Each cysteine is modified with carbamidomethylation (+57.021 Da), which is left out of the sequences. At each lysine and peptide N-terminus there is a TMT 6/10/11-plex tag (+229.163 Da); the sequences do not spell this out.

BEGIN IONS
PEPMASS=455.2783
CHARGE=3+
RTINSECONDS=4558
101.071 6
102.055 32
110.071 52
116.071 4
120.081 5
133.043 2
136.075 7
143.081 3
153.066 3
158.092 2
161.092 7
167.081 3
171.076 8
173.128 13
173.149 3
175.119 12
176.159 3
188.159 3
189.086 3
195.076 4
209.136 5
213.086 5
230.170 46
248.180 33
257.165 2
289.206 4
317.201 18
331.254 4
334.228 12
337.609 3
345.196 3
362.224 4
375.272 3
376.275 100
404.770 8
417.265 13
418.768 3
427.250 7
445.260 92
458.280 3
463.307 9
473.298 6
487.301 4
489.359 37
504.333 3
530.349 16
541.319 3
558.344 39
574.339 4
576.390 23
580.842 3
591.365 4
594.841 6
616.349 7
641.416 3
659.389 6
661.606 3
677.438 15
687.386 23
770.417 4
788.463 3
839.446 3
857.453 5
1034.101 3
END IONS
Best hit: SQLETSLK [near certain, 99%]
Chemical formula: C54[13C]8H108N12[15N]2O19; Calculated mass: 1362.8124 Da; Mass error: +0.5 ppm; Bond coverage: 7 of 7; Source protein: Aflatoxin B1 aldehyde reductase member 2 (Akr7a2, Q8CG76); Position in protein: 129-136; Taxon: Mus musculus; Precursor neutral mass: 1362.813 Da; Order not fixed by the main ion series: none
Assigned peaks: [(101.07, "imm. Q"), (102.06, "imm. E"), (161.09, "internal TS-28"), (171.08, "internal TS-18"), (189.09, "internal TS"), (230.17, "whole tag"), (289.21, "a(1)"), (317.20, "b(1)"), (376.28, "y(1)"), (417.27, "a(2)"), (427.25, "b(2)-18"), (445.26, "b(2)"), (489.36, "y(2)"), (530.35, "a(3)"), (541.32, "b(3)-17"), (558.34, "b(3)"), (576.39, "y(3)"), (659.39, "a(4)"), (677.44, "y(4)"), (687.39, "b(4)"), (770.42, "b(5)-18"), (788.46, "y(5)-18"), (857.45, "b(6)-18")]

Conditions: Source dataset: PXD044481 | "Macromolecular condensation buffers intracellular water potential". Organism of origin: Mus musculus. Sample conditions: material: primary lung fibroblasts; tmt channels: control, hypoosmotic, hyperosmotic, low temperature, high temperature (duplicates) mixed in one run. enzyme=trypsin. Instrument: Q Exactive (fragmentation by HCD).